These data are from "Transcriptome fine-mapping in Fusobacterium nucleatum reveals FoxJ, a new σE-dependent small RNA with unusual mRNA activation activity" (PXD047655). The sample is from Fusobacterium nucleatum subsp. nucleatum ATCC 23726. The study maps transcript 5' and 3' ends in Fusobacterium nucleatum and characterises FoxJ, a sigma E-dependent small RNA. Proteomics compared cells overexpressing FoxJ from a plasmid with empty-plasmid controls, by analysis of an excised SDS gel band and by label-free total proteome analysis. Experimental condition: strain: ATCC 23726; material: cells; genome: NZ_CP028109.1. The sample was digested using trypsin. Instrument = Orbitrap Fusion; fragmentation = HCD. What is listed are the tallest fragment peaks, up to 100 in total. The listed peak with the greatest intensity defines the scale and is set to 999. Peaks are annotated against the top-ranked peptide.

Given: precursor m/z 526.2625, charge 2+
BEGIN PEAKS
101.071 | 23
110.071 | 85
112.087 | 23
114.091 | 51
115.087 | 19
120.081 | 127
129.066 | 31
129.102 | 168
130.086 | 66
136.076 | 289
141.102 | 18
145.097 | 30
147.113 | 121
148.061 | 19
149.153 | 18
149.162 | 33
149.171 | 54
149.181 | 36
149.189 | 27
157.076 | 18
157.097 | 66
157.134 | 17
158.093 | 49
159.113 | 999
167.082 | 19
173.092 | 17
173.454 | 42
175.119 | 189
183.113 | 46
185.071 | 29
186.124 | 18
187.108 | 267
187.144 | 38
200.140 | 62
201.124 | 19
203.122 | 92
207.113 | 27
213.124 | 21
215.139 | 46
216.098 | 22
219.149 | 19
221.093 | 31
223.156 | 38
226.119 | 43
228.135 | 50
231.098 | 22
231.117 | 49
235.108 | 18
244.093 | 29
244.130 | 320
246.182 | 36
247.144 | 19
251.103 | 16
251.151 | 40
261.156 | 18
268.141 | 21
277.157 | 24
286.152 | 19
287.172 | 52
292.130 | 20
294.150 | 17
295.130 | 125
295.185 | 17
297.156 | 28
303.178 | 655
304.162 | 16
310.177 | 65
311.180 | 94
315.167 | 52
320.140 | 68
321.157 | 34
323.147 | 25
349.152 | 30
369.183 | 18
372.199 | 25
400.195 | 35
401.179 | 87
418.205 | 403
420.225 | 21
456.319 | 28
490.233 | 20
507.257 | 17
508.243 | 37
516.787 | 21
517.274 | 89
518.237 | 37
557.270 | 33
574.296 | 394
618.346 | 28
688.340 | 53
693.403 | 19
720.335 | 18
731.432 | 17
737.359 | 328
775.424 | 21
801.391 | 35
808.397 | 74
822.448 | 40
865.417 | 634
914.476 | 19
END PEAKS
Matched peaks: internal GA-CO at 101.071; immonium R-NH3 at 112.087; internal GA at 129.066; internal VG-CO at 129.102; immonium Y at 136.076; internal VG at 157.097; y1-NH3 at 158.093; a2 at 159.113; y1 at 175.119; b2 at 187.108; internal AY-CO at 207.113; internal YG at 221.093; b3-H2O at 226.119; internal VGA at 228.135; internal AY at 235.108; internal N(deam)GA at 244.093; b3 at 244.130; y3-NH3 at 286.152; a4 at 287.172; internal GAY at 292.130; b4-H2O at 297.156; y3 at 303.178; b4 at 315.167; internal GAYG at 349.152; y7 2+ at 369.183; y4-H2O at 400.195; y4-NH3 at 401.179; y4 at 418.205; y5 at 517.274; y6-NH3 at 557.270; y6 at 574.296; y7-NH3 at 720.335; y7 at 737.359; y8 at 808.397; y9 at 865.417
Possible peptides:
1. SVGAYGVN(deam)GAR: confident, 98%
Molecular formula: C44H70N14O16 | Explained intensity: 70% | Bonds covered: 8 of 10 | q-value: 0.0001 | From protein: Autotransporter beta-domain protein (HMPREF0397_1159, D5RD74) | Location: 1309-1319 | Taxon: Fusobacterium nucleatum